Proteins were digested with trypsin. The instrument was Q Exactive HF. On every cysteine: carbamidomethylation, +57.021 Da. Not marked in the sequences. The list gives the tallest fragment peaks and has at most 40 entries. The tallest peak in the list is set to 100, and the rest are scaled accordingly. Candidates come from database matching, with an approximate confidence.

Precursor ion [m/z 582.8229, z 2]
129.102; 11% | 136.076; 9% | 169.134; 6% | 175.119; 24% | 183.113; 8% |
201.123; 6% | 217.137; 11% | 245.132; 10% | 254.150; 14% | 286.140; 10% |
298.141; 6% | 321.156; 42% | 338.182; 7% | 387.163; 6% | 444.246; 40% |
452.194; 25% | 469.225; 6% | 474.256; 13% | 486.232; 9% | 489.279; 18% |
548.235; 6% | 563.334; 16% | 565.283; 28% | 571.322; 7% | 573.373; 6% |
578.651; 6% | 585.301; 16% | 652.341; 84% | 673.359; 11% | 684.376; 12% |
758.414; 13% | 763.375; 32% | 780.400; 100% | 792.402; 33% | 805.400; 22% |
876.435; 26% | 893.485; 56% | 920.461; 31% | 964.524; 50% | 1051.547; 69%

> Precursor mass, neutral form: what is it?
Taking the proton mass 1.00728 off the m/z and then multiplying by 2 gives 1163.631 Da.

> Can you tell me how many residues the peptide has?
Its length is 10 residues.

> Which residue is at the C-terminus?
Arginine (R)

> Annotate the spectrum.
m/z 136.076: imm(Y)
m/z 175.119: y1
m/z 183.113: b2-H2O
m/z 201.123: b2
m/z 254.150: b3-H2O
m/z 474.256: y8-NH3^2
m/z 489.279: y4
m/z 652.341: y5
m/z 763.375: y6-NH3
m/z 780.400: y6
m/z 893.485: y7
m/z 964.524: y8
m/z 1051.547: y9

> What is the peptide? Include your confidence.
LSALQYSVQR 0.99

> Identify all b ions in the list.
b2.

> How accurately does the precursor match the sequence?
A theoretical m/z of 582.8222 puts the error at +1.2 ppm.